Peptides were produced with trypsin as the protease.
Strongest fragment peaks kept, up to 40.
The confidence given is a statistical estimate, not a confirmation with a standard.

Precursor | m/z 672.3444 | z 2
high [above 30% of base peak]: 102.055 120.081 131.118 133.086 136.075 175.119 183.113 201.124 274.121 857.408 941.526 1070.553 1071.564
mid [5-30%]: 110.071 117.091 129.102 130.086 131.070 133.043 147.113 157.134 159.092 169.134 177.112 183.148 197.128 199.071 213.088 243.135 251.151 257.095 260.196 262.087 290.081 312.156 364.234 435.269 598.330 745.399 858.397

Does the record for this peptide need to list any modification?
Yes, this peptide has carbamidomethylation on C2.

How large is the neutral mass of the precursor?
By the relation M = (m/z − 1.00728) × 2, M is 1342.674 Da.

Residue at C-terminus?
Arginine, i.e. R.

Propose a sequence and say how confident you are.
  LC(+57.02)EPVFYFLR: near certain, 99%

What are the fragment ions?
y1 (175.119), y3 (435.269), y4 (598.330), y5 (745.399), y7 (941.526), y8 (1070.553), b2 (274.121), internal PV-CO (169.134), internal PV (197.128), internal C(+57.02)E (290.081), immonium E (102.055), immonium F (120.081), immonium C(cam) (133.043), immonium Y (136.075), y8 isotope (1071.564)